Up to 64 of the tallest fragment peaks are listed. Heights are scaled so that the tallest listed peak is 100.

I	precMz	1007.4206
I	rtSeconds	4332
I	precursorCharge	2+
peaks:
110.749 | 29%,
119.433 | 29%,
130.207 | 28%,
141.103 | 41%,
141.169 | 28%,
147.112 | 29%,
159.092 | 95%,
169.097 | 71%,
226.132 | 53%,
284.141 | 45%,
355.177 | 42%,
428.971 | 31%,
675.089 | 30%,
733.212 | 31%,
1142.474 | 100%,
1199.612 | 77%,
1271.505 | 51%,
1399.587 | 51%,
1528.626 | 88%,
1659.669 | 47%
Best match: APWMEQEGSEYWDRET, probability 90%
Modifications: none; Elemental formula: C88H120N22O31S; Share of listed intensity explained: 63%; Protein match: HLA class I histocompatibility antigen, alpha chain E (HLA-E, P13747); Protein positions: 70-85; Termini: one end was not made by the enzyme; Residues the ladder does not order: A1-P2, G8-T16
Explained peaks: 1142.474 (y9), 1271.505 (y10 +E), 1399.587 (y11 +Q), 1528.626 (y12 +E), 1659.669 (y13 +M), 169.097 (b2 +AP), 355.177 (b3 +W), 141.103 (a2), 284.141 (int. PW), 159.092 (immonium W)

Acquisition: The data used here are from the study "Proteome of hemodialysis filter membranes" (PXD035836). Sample: Homo sapiens. Experimental condition: material: hemodialysis membrane eluate; clinical group: end stage renal disease; treatment: hemodialysis; extract: chaotropic buffer elution; time: day 9; method: Orbitrap Exploris 480 with FAIMS. The peptides come from proteins digested with trypsin. The technique used to fragment the peptides was HCD.